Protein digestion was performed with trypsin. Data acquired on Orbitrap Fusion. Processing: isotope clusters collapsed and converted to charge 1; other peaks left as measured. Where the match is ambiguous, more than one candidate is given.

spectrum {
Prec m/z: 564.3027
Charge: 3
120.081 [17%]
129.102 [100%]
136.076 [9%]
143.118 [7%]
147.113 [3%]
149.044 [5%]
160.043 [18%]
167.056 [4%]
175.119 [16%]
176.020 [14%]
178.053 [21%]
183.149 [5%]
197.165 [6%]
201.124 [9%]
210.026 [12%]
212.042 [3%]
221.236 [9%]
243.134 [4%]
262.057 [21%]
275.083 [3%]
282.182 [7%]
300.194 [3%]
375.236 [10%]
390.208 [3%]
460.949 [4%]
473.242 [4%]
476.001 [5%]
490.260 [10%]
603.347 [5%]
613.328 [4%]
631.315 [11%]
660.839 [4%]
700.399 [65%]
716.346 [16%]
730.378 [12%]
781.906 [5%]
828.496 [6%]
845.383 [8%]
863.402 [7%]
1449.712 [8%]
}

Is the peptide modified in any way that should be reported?
Yes: carbamidomethylation on C5.

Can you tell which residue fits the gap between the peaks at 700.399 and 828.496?
The match is lysine (K): gap 128.097, residue mass 128.095.

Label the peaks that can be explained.
120.081 immonium F; 175.119 y1; 275.083 int. C(+57.02)GG; 375.236 y3; 473.242 y4-NH3; 490.260 y4; 603.347 y5; 660.839 y12(2+); 700.399 y6; 716.346 b7; 781.906 y14(2+); 828.496 y7; 863.402 b8; 1449.712 y13

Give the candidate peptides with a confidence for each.
KLEAC(+57.02)GGFKPIDTVR (prob. 99%)

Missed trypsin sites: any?
missed=1; after K1.

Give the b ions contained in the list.
b7 and b8.

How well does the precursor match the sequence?
The m/z should be 564.3030 in theory, so the error is -0.6 ppm.